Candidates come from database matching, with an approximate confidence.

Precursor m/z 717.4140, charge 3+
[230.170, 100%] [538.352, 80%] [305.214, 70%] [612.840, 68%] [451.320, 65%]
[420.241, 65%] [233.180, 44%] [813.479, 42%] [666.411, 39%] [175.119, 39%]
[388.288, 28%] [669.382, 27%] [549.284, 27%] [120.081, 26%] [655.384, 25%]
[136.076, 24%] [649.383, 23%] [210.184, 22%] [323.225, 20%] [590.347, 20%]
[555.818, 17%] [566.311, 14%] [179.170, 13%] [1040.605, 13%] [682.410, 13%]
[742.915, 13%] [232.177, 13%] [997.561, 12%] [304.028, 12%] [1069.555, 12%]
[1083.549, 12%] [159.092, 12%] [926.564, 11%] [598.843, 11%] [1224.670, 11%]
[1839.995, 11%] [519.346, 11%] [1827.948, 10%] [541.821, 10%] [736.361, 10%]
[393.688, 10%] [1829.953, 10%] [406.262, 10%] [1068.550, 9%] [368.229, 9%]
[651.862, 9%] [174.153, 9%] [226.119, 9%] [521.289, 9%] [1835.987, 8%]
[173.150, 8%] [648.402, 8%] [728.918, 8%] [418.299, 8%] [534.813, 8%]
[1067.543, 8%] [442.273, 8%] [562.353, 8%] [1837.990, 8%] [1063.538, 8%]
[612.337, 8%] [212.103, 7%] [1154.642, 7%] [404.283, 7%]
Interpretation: [TMTpro]-DEK[TMTpro]ENLFQSK[TMTpro]
Conf.: 99%
Modified residues: a TMTpro tag on the N-terminus, a TMTpro tag on K3 and a TMTpro tag on K10
Chemical formula: C77[13C]21H159N17[15N]6O29
Precursor mass error: +0.0 ppm
Matched intensity: 48%
Bonds covered: 8 of 9
Precursor neutral mass: 2149.220 Da
Order not fixed by the main ion series: K3-E4
Peak annotations:
[230.170, 100%](?) [538.352, 80%](y2) [305.214, 70%](tag ion) [612.840, 68%](b5²⁺) [451.320, 65%](y1)
[420.241, 65%](b1) [233.180, 44%](?) [813.479, 42%](y4) [666.411, 39%](y3) [175.119, 39%](?)
[388.288, 28%](?) [669.382, 27%](b6²⁺) [549.284, 27%](b2) [120.081, 26%](immonium F) [655.384, 25%](?)
[136.076, 24%](?) [649.383, 23%](y3-NH3) [210.184, 22%](?) [323.225, 20%](?) [590.347, 20%](?)
[555.818, 17%](b4²⁺) [566.311, 14%](?) [179.170, 13%](?) [1040.605, 13%](y6) [682.410, 13%](?)
[742.915, 13%](b7²⁺) [232.177, 13%](?) [997.561, 12%](?) [304.028, 12%](?) [1069.555, 12%](?)
[1083.549, 12%](?) [159.092, 12%](?) [926.564, 11%](y5) [598.843, 11%](?) [1224.670, 11%](b5)
[1839.995, 11%](?) [519.346, 11%](?) [1827.948, 10%](?) [541.821, 10%](?) [736.361, 10%](?)
[393.688, 10%](?) [1829.953, 10%](?) [406.262, 10%](?) [1068.550, 9%](?) [368.229, 9%](?)
[651.862, 9%](?) [174.153, 9%](?) [226.119, 9%](?) [521.289, 9%](a2) [1835.987, 8%](?)
[173.150, 8%](?) [648.402, 8%](y3-H2O) [728.918, 8%](?) [418.299, 8%](?) [534.813, 8%](?)
[1067.543, 8%](?) [442.273, 8%](?) [562.353, 8%](int. EK[TMTpro]) [1837.990, 8%](?) [1063.538, 8%](?)
[612.337, 8%](?) [212.103, 7%](?) [1154.642, 7%](?) [404.283, 7%](?)

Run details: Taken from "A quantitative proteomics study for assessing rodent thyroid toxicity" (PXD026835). In terms of species, the sample is from Rattus norvegicus. Protease: trypsin. Acquired on Q Exactive HF with HCD.